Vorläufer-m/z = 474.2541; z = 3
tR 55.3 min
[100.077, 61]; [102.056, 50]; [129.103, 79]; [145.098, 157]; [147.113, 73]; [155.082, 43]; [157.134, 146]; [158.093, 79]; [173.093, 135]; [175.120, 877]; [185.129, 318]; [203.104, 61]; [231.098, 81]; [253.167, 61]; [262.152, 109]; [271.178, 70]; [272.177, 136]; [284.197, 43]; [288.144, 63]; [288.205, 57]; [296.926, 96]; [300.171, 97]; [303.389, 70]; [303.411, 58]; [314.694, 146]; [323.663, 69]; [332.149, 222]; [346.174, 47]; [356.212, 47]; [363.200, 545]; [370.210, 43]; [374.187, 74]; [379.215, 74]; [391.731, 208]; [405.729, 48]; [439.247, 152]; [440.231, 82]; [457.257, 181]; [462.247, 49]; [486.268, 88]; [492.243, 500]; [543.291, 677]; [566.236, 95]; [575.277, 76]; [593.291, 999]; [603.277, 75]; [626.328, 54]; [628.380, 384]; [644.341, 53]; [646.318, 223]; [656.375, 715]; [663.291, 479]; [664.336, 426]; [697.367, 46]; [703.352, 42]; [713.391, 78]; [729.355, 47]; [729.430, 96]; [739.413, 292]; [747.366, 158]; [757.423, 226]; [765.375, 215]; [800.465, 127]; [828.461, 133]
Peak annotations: y1 175.120; y2 262.152; y3 363.200; y4 492.243; y5 593.291; y7 765.375; b4 486.268; b5 543.291; b6 656.375; b7 757.423; b7^2 379.215; b8 828.461; y1-NH3 158.093; y3-NH3 346.174; y5-H2O 575.277; y5-H2O^2 288.144; y6-H2O 646.318; y6-H2O^2 323.663; y7-H2O 747.366; y7-H2O^2 374.187; b2-NH3 253.167; b7-H2O 739.413; b7-H2O^2 370.210; b8-H2O^2 405.729; a6 628.380; a7 729.430; a8 800.465; internal-TA-CO 145.098; internal-TA-H2O 155.082; internal-TA 173.093; internal-TE-CO 203.104; internal-TE 231.098; internal-TET 332.149; immonium E 102.056
ID: LRSEGLTATETSR
Assignment confidence: near certain
Elemental formula: C57H101N19O23 | Calculated mass: 1419.7318 Da | Explained intensity: 68%

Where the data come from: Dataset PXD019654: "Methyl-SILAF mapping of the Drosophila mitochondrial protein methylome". The sample derives from Drosophila melanogaster. Proteolysis was carried out with trypsin. Fragmentation by HCD.